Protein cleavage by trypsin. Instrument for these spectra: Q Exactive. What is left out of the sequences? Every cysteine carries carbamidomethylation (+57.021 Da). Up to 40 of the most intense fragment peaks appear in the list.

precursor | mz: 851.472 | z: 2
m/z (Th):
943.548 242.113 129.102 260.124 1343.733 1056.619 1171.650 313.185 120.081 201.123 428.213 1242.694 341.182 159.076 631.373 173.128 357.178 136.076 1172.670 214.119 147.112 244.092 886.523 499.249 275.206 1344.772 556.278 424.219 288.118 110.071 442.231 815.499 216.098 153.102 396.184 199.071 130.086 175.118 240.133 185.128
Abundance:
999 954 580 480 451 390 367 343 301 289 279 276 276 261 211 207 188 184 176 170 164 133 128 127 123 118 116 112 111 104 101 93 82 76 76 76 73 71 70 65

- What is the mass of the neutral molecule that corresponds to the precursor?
  In daltons, 1700.929, from (m/z − 1.00728) × 2.

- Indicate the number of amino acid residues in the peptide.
  It has 17 residues.

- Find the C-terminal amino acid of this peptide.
  Lysine (K)

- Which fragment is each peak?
  147.112 -> y1, 275.206 -> y2, 631.373 -> y5, 815.499 -> y7, 886.523 -> y8, 943.548 -> y9, 1056.619 -> y10, 1171.650 -> y11, 1242.694 -> y12, 1343.733 -> y13, 159.076 -> b2, 260.124 -> b3, 129.102 -> y1-H2O, 130.086 -> y1-NH3, 242.113 -> b3-H2O, 341.182 -> b4-H2O, 442.231 -> b5-H2O, 173.128 -> internal TV-CO, 185.128 -> internal AI, 201.123 -> internal TV, 216.098 -> internal NE-CO, 244.092 -> internal NE, 288.118 -> internal TAD, 313.185 -> internal IGAA, 357.178 -> internal INE, 428.213 -> internal AINE

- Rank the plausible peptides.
  TGTVTADIGAAINELKK - very high

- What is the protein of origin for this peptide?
  Large ribosomal subunit protein uL1 (rplA, A0AA87NLR8, Treponema medium), residues 138 to 154.

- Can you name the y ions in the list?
  y1, y2, y5, y7, y8, y9, y10, y11, y12 and y13.